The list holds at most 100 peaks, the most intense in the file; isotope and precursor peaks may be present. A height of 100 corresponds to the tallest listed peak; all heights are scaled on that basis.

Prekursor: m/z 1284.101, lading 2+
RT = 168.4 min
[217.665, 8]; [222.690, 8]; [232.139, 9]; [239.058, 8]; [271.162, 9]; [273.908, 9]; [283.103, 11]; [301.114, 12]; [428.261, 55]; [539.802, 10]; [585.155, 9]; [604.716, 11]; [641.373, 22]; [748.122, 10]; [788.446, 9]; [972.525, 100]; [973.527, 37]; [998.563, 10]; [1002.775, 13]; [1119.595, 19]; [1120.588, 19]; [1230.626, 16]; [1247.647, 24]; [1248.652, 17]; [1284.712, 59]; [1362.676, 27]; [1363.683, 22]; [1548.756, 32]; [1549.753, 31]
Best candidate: EGNFSGGEQLWDQFPSFGGVPVGR (prob. 0.90)
Modified residues: none | Calculated monoisotopic mass: 2566.1877 Da | Cleavages seen: 10 of 23 | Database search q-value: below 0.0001 | Residues the ladder does not order: E1-N3, F4-L10, P15-S16, G18-V20, P21-V22, G23-R24
Matched peaks: [(232.139, "y(2)"), (428.261, "y(4)"), (641.373, "y(7)"), (788.446, "y(8)"), (972.525, "y(10)"), (1119.595, "y(11)"), (1247.647, "y(12)"), (1362.676, "y(13)"), (1548.756, "y(14)"), (301.114, "b(3)"), (1230.626, "y(12)-NH3"), (283.103, "b(3)-H2O"), (973.527, "y(10) iso1"), (1248.652, "y(12) iso1"), (1363.683, "y(13) iso1"), (1549.753, "y(14) iso1")]

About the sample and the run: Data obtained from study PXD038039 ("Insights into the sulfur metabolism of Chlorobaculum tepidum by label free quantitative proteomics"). The sample was prepared from Chlorobaculum tepidum TLS. Conditions of this sample: material: whole cell lysate; time: 20 hours post incubation. Proteins were proteolysed with trypsin. Fragmentation: HCD.